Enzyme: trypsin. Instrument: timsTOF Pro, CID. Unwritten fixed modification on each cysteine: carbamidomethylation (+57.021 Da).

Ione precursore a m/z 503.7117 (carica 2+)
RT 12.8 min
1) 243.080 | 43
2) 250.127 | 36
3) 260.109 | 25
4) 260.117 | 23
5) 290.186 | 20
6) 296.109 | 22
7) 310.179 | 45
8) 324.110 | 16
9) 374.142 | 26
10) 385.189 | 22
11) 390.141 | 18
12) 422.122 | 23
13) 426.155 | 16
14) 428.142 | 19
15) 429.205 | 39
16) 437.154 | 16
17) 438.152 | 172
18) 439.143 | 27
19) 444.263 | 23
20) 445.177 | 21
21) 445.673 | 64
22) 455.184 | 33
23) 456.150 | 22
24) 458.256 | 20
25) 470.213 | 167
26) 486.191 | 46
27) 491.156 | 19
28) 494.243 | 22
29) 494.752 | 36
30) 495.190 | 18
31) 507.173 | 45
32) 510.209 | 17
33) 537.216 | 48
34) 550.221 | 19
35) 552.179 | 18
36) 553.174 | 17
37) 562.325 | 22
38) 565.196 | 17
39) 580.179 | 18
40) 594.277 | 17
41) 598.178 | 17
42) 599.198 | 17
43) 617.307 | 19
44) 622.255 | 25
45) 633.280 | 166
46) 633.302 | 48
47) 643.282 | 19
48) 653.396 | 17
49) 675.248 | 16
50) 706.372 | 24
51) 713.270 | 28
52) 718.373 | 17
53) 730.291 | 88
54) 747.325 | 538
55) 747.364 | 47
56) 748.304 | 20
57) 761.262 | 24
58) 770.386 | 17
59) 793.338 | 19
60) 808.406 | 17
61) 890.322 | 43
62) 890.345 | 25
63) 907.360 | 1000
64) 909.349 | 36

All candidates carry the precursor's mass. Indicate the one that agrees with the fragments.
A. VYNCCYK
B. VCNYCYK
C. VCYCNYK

Chosen: B (VCNYCYK).

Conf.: almost certain, 99%
Identified fragments:
260.11,b2
310.18,y2
438.15,CNY internal
445.67,y6-NH3^2+
470.21,y3
495.19,prec-NH3^2+
537.22,b4
633.28,y4
730.29,y5-NH3
747.33,y5
890.32,y6-NH3
907.36,y6